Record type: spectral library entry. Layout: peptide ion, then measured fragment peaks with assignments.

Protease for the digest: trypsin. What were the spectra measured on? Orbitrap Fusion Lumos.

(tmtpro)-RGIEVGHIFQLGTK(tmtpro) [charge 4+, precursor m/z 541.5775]
527.309	100 [b7^2]
513.311	31
609.388	25 [y3]
458.779	20 [b6^2]
583.851	18 [b8^2]
351.875	11 [b7^3]
451.319	10 [y1]
110.071	9 [imm. H]
722.472	9 [y4]
342.543	9
657.385	9 [b9^2]
916.553	9 [b6]
552.366	8 [y2]
226.822	8
120.081	7 [imm. F]
505.315	5
481.279	5 [b10^3]
389.569	5 [b8^3]
569.853	4
833.505	3 [y5-17]
721.410	3 [b10^2]
276.134	3 [FQ internal]
380.735	3 [b4^2]
429.261	3
444.268	3
438.593	3 [b9^3]
643.387	2
380.574	2
380.238	2
296.192	2 [y3-18^2]
1053.615	2 [b7]
704.462	2 [y4-18]
305.214	2 [whole tag]
165.102	2
230.169	1
666.401	1
760.460	1 [b4]
850.529	1 [y5]
665.898	1
Est. probability: 99%

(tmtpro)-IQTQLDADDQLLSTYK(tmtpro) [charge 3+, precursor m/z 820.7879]
226.815	100
451.320	75 [y1]
802.463	54 [y4]
775.463	47 [b4]
792.442	44
226.831	43
614.384	42 [y2]
546.358	40 [b2]
541.777	29
774.434	28
418.299	26 [b1]
854.456	25
888.548	25 [b5]
595.374	23
604.365	22
793.403	20
715.430	20 [y3]
773.409	19
1003.574	18 [b6]
1082.552	17
444.777	17
305.215	16 [whole tag]
647.403	15 [b3]
325.187	14
915.539	13 [y5]
691.391	12
606.371	12
1304.664	11 [b9]
417.123	11 [DADD internal]
745.423	10
1378.716	10
985.495	10
1002.580	9
587.279	9
797.433	9
502.291	9
766.446	9
376.251	9
590.289	8
681.407	8
710.398	8
1189.629	8 [b8]
1150.579	8
493.289	8
508.345	8
315.200	8
642.907	8
477.067	8
204.729	8
1141.583	7
302.099	7 [DAD internal]
1422.746	7
1254.077	7
281.006	7
230.170	6
302.250	6
472.207	6 [DDQL internal]
586.815	6
Est. probability: 99%

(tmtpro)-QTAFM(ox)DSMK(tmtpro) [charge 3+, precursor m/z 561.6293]
451.319	100 [y1]
605.356	80 [b3]
226.821	46
752.426	42 [b4]
534.320	40 [b2]
120.080	36 [imm. F]
582.359	32 [y2]
689.413	27
433.272	21 [b1]
762.893	20
784.419	19 [y4]
669.391	18 [y3]
577.364	16 [a3]
505.294	16
305.213	16 [whole tag]
550.388	16
762.388	14
214.086	11
303.180	11
263.069	11 [M(ox)D internal]
1365.667	11
724.429	11 [a4]
761.891	10
376.252	9
258.659	9
489.334	9
1363.663	9
380.729	8
817.474	8
294.176	8
230.170	8
410.138	7 [FM(ox)D internal]
345.212	7
428.773	7
233.180	7
697.409	6
1364.645	6
760.454	6
436.229	5
450.318	5
687.396	5
388.288	5
267.664	5
688.411	5
827.390	5
621.427	5
963.508	4
295.110	4 [FM(ox) internal]
1155.900	4
232.177	4
490.292	4
1157.217	4
348.257	3
1348.619	3
409.241	3
391.147	3
1091.492	3
305.194	3
Est. probability: 99%